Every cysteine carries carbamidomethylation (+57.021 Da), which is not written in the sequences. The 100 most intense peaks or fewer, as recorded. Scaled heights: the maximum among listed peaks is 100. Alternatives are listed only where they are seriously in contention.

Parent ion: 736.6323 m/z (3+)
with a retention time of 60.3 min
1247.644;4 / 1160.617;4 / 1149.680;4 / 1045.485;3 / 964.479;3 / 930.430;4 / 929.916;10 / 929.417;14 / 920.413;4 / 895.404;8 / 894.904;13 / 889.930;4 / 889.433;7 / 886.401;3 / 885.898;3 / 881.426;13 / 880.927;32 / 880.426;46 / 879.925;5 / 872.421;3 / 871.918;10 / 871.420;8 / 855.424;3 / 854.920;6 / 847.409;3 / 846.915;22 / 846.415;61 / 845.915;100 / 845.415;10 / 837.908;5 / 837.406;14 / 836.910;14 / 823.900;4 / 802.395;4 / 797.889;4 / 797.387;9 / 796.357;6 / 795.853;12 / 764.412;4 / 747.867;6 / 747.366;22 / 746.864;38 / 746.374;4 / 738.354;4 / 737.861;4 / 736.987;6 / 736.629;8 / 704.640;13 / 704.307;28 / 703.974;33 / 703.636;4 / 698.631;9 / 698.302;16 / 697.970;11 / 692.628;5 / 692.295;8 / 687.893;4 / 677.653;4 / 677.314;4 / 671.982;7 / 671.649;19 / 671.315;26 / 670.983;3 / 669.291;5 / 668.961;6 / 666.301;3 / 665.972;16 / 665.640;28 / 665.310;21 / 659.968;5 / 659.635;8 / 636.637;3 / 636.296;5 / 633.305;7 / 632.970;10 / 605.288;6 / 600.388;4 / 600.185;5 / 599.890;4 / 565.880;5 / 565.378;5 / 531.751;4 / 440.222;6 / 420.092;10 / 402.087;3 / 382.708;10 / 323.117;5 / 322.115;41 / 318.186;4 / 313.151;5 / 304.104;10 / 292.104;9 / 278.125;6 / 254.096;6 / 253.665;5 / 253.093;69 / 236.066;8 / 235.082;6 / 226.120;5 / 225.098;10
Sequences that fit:
1) DHS(ph)PTPSVFNS(ph)DEER(+6)YR(+6), 99%
PTMs: phosphorylation on S3, phosphorylation on S11, a heavy SILAC label on R15 and a heavy SILAC label on R17; Elemental formula: C74[13C]12H128N26O38P2; Calculated mass: 2206.8761 Da; Error: -0.5 ppm
Matched peaks:
m/z 225.098: a2
m/z 235.082: b2-H2O
m/z 253.093: b2
m/z 253.665: y3^2
m/z 254.096: b2 isotope
m/z 318.186: y4^2
m/z 322.115: b3-H3PO4
m/z 323.117: b3-H3PO4 isotope
m/z 382.708: y5^2
m/z 420.092: b3
m/z 440.222: y6^2
m/z 531.751: y8-H3PO4^2
m/z 600.185: b5-H2O
m/z 605.288: y9-H3PO4^2
m/z 703.974: parent-H3PO4^3
m/z 704.307: parent-H3PO4^3 isotope
m/z 704.640: parent-H3PO4^3 2nd isotope
m/z 736.629: parent^3
m/z 746.864: y12-H3PO4^2
m/z 747.366: y12-H3PO4^2 isotope
m/z 747.867: y12-H3PO4^2 2nd isotope
m/z 764.412: y5
m/z 795.853: y12^2
m/z 796.357: y12^2 isotope
m/z 797.387: y13-H3PO4^2
m/z 797.889: y13-H3PO4^2 isotope
m/z 845.915: y14-H3PO4^2
m/z 846.415: y14-H3PO4^2 isotope
m/z 846.915: y14-H3PO4^2 2nd isotope
m/z 847.409: y14-H3PO4^2 3rd isotope
m/z 885.898: y14-H2O^2
m/z 886.401: y14-H2O^2 isotope
m/z 894.904: y14^2
m/z 895.404: y14^2 isotope
m/z 929.417: y15-H3PO4^2
m/z 929.916: y15-H3PO4^2 isotope

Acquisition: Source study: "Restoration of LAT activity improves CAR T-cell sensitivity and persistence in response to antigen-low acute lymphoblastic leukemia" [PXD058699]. The sample is from Homo sapiens. Experimental condition: strain: Jurkat (CD22BBz CAR clone) co-incubated with NALM6; material: cells; time: 15 min co-incubation; extract: phosphopeptides (TiO2 and Fe-NTA enrichment); fraction: high pH fraction 5. The proteins had been digested by trypsin. Instrument = Q Exactive HF-X; fragmentation = HCD.